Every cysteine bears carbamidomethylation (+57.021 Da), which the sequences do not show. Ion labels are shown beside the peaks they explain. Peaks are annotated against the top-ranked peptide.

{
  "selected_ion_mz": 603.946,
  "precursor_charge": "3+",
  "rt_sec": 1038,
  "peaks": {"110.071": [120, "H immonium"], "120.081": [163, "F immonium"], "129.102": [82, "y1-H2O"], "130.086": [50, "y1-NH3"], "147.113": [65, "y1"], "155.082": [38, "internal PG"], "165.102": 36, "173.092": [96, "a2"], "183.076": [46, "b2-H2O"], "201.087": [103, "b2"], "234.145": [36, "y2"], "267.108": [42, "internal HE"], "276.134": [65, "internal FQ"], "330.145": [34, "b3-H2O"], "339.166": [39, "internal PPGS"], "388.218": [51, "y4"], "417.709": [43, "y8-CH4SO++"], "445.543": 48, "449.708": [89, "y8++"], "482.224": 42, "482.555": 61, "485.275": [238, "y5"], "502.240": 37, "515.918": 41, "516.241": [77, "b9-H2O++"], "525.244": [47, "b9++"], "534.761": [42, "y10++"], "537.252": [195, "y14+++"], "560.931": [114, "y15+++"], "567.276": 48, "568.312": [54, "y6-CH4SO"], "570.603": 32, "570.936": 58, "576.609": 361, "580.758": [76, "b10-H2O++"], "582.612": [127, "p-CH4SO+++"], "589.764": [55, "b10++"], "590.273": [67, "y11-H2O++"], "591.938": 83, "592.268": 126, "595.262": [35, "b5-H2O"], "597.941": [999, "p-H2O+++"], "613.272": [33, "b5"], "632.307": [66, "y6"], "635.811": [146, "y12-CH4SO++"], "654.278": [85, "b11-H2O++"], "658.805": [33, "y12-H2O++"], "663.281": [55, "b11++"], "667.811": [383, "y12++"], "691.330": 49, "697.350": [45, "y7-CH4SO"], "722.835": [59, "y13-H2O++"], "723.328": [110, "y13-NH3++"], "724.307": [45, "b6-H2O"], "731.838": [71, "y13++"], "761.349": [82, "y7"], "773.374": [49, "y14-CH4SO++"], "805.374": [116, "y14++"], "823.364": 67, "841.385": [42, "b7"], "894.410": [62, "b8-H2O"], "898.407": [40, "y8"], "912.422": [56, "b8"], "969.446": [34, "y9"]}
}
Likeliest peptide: EAFQHEVAHEM(+15.99)PPGSK, high, 99%
Chemical formula: C78H116N22O26S
Share of listed intensity explained: 82%
Cleavages seen: 14 of 15
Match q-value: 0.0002
Measured neutral mass: 1808.816 Da
Order not shown by the fragments: P13-G14

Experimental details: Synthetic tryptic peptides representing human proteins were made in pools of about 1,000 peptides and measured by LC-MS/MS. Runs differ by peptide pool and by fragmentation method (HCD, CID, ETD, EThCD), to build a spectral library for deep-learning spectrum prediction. Sample conditions: run type: standard; material: synthetic tryptic peptide pool. Fragmentation: HCD; instrument: Orbitrap Fusion ETD. The sample consists of synthetic peptides.